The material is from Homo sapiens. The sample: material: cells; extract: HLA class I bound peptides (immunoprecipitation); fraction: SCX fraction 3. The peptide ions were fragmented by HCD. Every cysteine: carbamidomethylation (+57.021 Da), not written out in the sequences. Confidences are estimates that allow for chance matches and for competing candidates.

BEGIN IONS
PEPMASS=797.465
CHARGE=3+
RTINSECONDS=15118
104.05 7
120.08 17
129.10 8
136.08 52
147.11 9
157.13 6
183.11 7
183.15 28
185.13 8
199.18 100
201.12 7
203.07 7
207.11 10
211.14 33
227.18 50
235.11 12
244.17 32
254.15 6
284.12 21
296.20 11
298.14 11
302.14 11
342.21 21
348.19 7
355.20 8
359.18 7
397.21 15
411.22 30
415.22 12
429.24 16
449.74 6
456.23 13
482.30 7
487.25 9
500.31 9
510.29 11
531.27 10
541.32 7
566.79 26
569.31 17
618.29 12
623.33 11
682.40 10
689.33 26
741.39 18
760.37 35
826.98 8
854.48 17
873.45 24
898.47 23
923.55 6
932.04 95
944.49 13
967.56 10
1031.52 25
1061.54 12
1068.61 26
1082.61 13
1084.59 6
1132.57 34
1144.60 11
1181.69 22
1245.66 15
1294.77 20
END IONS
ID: LIDSVPLMNLLLTLLSTSYRK, 99%
Modifications: none | Molecular formula: C109H188N26O31S | Cleavages seen: 12 of 20 | Protein match: E3 ubiquitin-protein ligase UBR4 (UBR4, Q5T4S7) | Location: 524-544 | Precursor neutral mass: 2389.373 Da | Order not shown by the fragments: P6-L7, M8-L10, S16-R20
Assignments: 147.11 y1; 741.39 y6; 854.48 y7; 967.56 y8; 1068.61 y9; 1181.69 y10; 1294.77 y11; 826.98 y14 2+; 932.04 y16 2+; 1082.61 y19 2+; 227.18 b2; 342.21 b3; 429.24 b4; 129.10 y1-H2O; 411.22 b4-H2O; 510.29 b5-H2O; 199.18 a2; 183.11 internal LS-H2O; 201.12 internal LS; 203.07 internal DS; 284.12 internal DSV-H2O; 302.14 internal DSV; 359.18 internal LMN; 415.22 internal IDSV; 456.23 internal PLMN; 569.31 internal PLMNL; 682.40 internal PLMNLL; 104.05 immonium M; 136.08 immonium Y
Apparently also in the isolation window: PLLGGSLMEYAILSAIAAMNEPK [z=3] - 211.14 b2; 244.17 y2; 487.25 y4; 618.29 y5; 689.33 y6; 760.37 y7; 873.45 y8; 898.47 b9; 944.49 y9; 1031.52 y10; 1061.54 b10; 1132.57 b11; 1144.60 y11; 1245.66 b12